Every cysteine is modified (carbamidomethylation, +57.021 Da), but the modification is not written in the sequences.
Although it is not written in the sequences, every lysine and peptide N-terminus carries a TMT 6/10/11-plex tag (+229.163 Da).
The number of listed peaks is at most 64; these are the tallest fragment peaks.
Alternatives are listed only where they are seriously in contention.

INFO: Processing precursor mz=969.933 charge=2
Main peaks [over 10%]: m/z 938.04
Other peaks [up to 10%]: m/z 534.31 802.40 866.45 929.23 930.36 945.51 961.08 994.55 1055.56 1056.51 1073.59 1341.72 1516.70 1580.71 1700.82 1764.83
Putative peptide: EGM[Oxidation]GMDQGPQEMIDR
How sure: tentative
Could also be: EGMGM[Oxidation]DQGPQEMIDR (speculative)
Source protein: MAP kinase-activating death domain protein (MADD, Q8WXG6); Location: 1337-1351; Taxon: Homo sapiens; Observed mass: 1937.851 Da
What each peak is (best match):
- y9, 1073.59
- b6, 866.45
- y9-NH3, 1056.51
- b14, 1764.83
- y8, 945.51
- y14, 1580.71
- y4, 534.31
- y9-H2O, 1055.56
- b7, 994.55

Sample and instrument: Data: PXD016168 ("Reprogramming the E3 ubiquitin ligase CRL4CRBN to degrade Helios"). Species of origin: Homo sapiens. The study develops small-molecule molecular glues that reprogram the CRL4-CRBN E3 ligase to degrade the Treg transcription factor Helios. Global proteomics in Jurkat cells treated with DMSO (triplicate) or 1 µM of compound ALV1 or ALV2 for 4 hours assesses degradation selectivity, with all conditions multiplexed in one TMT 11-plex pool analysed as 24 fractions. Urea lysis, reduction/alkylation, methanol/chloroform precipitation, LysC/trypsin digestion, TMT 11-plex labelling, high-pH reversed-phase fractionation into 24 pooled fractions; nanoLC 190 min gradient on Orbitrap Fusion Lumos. The sample: run type: fraction series; strain: Jurkat; material: cells; health: T-cell acute lymphoblastic leukemia cell line; time: 4 hours; tmt channels: vehicle (DMSO) x3, ALV1 1 µM, ALV2 1 µM; fraction: 14. The protease used was trypsin. Fragment spectra were generated by CID and measured on Orbitrap Fusion Lumos. Fragment tolerance: 0.5 m/z.